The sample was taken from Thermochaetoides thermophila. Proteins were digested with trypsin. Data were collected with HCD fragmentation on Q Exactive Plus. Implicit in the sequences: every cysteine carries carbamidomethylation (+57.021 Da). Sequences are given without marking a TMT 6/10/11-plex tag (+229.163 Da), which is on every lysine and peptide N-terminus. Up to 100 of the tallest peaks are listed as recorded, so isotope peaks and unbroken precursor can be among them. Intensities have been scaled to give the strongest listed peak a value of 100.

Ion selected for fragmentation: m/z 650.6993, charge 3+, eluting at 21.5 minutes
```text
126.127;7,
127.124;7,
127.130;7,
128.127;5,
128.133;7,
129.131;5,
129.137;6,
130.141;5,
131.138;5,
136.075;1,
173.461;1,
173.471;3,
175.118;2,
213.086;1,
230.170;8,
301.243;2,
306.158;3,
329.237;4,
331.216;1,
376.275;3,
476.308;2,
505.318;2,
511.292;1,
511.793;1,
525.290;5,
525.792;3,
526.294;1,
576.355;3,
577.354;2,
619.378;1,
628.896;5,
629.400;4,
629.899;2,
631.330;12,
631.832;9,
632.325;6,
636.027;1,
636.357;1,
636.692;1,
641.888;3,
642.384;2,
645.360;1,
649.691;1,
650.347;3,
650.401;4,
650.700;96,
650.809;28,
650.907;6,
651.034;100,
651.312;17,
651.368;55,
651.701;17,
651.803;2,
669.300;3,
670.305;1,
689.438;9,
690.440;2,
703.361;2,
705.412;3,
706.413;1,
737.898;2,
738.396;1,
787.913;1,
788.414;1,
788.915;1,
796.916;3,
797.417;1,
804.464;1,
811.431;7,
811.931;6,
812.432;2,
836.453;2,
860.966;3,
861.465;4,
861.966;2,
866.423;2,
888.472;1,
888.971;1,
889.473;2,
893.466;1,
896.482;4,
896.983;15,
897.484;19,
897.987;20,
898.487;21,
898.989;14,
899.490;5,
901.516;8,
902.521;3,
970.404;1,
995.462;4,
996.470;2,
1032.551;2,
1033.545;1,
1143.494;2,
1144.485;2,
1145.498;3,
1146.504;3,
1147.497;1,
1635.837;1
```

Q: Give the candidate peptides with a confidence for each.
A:
- VFTQMGRPDLAEK (99%)

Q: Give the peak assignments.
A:
prec+++ M+1	651.034
prec+++	650.700
prec+++ M+2	651.368
prec+++ M+3	651.701
b9++	631.330
y4	689.438
b9++ M+1	631.832
tag ion	230.170
y6	901.516
reporter	127.130
reporter	128.133
reporter	127.124
reporter	126.127
y12++	811.431
reporter	129.137
y12++ M+1	811.931
reporter	128.127
reporter	129.131
reporter	131.138
reporter	130.141
b7++	525.290
b1	329.237
y3	576.355
y6 M+1	902.521
b4	705.412
y1	376.275
b7++ M+1	525.792
y3 M+1	577.354
y4 M+1	690.440
a1	301.243
y11++	737.898
y2	505.318
b7-NH3	1032.551
y12++ M+2	812.432
b5	836.453
b2	476.308
b7-NH3 M+1	1033.545
b12++ M+1	788.414
b6	893.466
y5	804.464
y11++ M+1	738.396
b12++	787.913
b4 M+1	706.413
b7++ M+2	526.294
b12++ M+2	788.915
Likely also present: TWDAYEMR (2+), giving y1 175.118, y2 306.158, b3 632.325, y5 669.300, b4 703.361, b5 866.423, y7 970.404, b6 995.462